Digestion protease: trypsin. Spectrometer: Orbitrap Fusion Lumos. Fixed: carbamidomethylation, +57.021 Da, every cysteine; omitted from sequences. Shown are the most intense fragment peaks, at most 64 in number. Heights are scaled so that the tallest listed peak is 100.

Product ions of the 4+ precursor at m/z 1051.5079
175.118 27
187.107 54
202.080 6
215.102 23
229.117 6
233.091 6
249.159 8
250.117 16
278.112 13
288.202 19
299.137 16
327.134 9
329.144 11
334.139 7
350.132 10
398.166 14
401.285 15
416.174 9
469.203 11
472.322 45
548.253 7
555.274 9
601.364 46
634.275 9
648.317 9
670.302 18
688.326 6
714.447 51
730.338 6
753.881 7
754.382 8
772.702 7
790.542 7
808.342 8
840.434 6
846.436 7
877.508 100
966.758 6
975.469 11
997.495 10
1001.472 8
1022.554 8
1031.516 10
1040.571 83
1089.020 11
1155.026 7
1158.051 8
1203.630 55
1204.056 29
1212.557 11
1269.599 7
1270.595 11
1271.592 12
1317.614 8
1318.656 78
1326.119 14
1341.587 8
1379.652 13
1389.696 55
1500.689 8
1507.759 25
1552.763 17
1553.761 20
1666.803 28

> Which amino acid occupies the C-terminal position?
Arginine [R].

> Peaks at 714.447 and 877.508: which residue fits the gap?
A residue mass of 163.063, that of tyrosine (Y), matches the observed gap of 163.061.

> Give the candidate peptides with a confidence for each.
  DVNSAFLLHSTGHKPAGSEIDCSINYADYYYLEALLR	90%

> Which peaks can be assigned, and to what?
* 175.118 = y1
* 187.107 = a2
* 202.080 = int. NS
* 215.102 = b2
* 229.117 = int. ID
* 250.117 = int. NY-CO
* 278.112 = int. NY
* 288.202 = y2
* 299.137 = int. YY-CO
* 327.134 = int. YY
* 329.144 = b3
* 350.132 = int. YAD
* 398.166 = b4-H2O
* 401.285 = y3
* 416.174 = b4
* 469.203 = b5-H2O
* 472.322 = y4
* 555.274 = int. PAGSEI
* 601.364 = y5
* 634.275 = b6
* 714.447 = y6
* 730.338 = b7-NH3
* 754.382 = b14^2
* 877.508 = y7
* 997.495 = b9
* 1022.554 = y8-H2O
* 1031.516 = b20^2
* 1040.571 = y8
* 1089.020 = b21^2
* 1203.630 = y9
* 1204.056 = b23-NH3^2
* 1212.557 = b23^2
* 1317.614 = b25-NH3^2
* 1318.656 = y10
* 1326.119 = b25^2
* 1379.652 = b13
* 1389.696 = y11
* 1500.689 = b28^2
* 1507.759 = b14
* 1552.763 = y12
* 1553.761 = y12+i
* 1666.803 = y13